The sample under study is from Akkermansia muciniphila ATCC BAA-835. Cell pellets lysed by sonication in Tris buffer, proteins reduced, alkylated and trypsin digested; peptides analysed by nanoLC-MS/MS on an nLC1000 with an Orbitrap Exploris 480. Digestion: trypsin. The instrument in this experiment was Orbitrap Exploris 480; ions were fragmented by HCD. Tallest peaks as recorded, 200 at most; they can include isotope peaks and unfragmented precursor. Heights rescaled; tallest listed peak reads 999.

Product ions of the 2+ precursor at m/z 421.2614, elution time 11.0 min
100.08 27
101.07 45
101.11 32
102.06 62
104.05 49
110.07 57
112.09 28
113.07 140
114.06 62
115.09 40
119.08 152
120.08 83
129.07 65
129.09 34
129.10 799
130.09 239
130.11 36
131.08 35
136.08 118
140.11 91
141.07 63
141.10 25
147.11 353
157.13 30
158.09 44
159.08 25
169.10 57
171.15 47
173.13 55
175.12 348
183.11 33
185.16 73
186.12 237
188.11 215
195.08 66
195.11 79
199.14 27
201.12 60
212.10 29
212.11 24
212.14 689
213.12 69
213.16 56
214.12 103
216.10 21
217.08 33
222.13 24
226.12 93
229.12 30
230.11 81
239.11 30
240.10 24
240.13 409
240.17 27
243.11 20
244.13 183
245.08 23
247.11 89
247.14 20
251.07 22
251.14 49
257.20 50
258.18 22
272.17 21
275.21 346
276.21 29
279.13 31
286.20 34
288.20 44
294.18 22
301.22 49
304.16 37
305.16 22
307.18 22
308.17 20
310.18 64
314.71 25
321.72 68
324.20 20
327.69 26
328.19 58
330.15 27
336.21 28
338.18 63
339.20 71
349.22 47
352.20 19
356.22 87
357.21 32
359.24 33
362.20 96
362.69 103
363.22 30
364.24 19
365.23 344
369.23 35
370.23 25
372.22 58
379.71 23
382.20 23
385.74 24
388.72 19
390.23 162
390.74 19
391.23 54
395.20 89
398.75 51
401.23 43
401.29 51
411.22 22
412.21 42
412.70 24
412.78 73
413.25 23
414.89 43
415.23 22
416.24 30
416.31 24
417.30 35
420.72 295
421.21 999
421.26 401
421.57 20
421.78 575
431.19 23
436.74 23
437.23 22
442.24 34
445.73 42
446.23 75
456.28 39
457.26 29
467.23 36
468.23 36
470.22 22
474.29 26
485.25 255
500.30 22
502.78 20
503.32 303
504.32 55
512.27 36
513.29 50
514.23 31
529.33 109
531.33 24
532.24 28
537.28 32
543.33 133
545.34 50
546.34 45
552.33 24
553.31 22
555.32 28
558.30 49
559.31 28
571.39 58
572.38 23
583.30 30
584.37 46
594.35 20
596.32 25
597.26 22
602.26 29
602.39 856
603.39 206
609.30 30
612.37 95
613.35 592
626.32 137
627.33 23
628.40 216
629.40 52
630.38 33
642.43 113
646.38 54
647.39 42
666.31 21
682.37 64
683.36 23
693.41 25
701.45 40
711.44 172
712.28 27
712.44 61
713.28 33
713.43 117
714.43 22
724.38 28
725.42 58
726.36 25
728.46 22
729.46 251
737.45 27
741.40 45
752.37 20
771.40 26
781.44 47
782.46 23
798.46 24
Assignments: 147.11 is y1; 275.21 is y2; 390.23 is y3; 503.32 is y4; 602.39 is y5; 701.45 is y6; 141.07 is b1; 240.13 is b2; 339.20 is b3; 129.10 is y1-H2O; 130.09 is y1-NH3; 257.20 is y2-H2O; 258.18 is y2-NH3; 372.22 is y3-H2O; 584.37 is y5-H2O; 222.13 is b2-H2O; 113.07 is a1; 212.14 is a2; 421.26 is p^2; 328.19 is int VID; 357.21 is int IDK; 456.28 is int VIDK; 101.11 is K immonium; 130.11 is y1-H2O 13C; 276.21 is y2 13C; 504.32 is y4 13C; 603.39 is y5 13C
Suggested sequence: (+26.02)-NVVIDKK
Confidence in the match: high
Modified residues: an acetaldehyde adduct on the N-terminus
Precursor mass error: +1.6 ppm
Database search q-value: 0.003
Protein: Chaperonin GroEL (groEL, B2UKV8)
Location: 36-42